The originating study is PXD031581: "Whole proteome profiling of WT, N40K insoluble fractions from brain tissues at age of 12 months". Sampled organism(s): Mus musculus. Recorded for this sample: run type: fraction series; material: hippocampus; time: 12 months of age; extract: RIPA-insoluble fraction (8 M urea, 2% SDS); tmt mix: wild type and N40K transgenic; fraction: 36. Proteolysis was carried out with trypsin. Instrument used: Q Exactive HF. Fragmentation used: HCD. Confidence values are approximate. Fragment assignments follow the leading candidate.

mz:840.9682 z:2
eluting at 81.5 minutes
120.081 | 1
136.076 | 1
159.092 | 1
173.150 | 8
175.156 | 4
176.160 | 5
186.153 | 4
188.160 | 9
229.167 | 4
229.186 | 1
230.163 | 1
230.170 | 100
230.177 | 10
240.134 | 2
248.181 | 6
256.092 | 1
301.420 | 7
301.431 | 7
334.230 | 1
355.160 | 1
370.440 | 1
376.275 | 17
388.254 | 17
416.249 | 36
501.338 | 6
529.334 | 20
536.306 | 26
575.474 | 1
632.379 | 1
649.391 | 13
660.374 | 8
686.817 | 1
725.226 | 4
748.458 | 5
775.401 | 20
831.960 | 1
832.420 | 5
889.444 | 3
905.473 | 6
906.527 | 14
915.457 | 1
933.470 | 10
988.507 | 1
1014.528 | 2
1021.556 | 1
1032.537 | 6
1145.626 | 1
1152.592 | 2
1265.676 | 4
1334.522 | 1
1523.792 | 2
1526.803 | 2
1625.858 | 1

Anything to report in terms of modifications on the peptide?
Yes, as follows: a TMT 6/10/11-plex tag on the N-terminus, carbamidomethylation on C9 and a TMT 6/10/11-plex tag on K10.

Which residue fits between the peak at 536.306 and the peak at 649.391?
The observed gap, 113.085, agrees with the residue mass of leucine or isoleucine (L/I), 113.084.

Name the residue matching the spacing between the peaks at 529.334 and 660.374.
With a residue mass of 131.040, methionine (M) matches the gap of 131.040.

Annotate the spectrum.
y1 +K(+229.16) (376.275), y2 +C(+57.02) (536.306), y3 +L (649.391), y4 +V (748.458), y6 +GT (906.527), y7 +D (1021.556), y8 +M (1152.592), y9 +L (1265.676), b1 +(+229.16)-W (416.249), b2 +L (529.334), b3 +M (660.374), b4 +D (775.401), b5 +G (832.420), b6 +T (933.470), b7 +V (1032.537), b8 +L (1145.626), b6-H2O (915.457), b7-H2O (1014.528), a1 (388.254), a2 (501.338), a3 (632.379), a6 (905.473), prec-H2O 2+ (831.960), immonium W (159.092), whole tag (230.170)

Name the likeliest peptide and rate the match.
(+229.16)-WLMDGTVLC(+57.02)K(+229.16) (high, 99%)